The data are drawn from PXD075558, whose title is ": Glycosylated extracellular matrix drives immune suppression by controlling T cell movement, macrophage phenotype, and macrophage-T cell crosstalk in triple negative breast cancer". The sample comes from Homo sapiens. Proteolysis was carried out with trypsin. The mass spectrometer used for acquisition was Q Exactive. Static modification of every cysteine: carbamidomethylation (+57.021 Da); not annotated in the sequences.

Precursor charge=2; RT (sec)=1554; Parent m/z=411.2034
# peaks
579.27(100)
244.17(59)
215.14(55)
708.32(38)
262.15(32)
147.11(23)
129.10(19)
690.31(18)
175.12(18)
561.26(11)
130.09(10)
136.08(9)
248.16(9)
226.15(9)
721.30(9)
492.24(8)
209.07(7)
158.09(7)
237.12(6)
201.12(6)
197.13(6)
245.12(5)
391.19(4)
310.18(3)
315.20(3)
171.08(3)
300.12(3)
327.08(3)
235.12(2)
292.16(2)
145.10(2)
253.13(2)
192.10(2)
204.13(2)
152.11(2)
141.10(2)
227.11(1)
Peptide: LESTESR
Est. probability: 99%
Competing matches: n/a
PTMs: none | Chemical formula: C32H56N10O15 | Theoretical neutral mass: 820.3927 Da | Error: -0.5 ppm | Matched intensity: 59% | Bond coverage: 6 of 6 | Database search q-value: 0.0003 | Taxon: Homo sapiens | Observed mass: 820.392 Da | Residues whose order the peaks leave open: none
Assignments: 158.09 (y1-NH3+) | 175.12 (y1+) | 215.14 (a2+) | 245.12 (y2-NH3+) | 262.15 (y2+) | 391.19 (y3+) | 492.24 (y4+) | 561.26 (y5-H2O+) | 579.27 (y5+) | 690.31 (y6-H2O+) | 708.32 (y6+)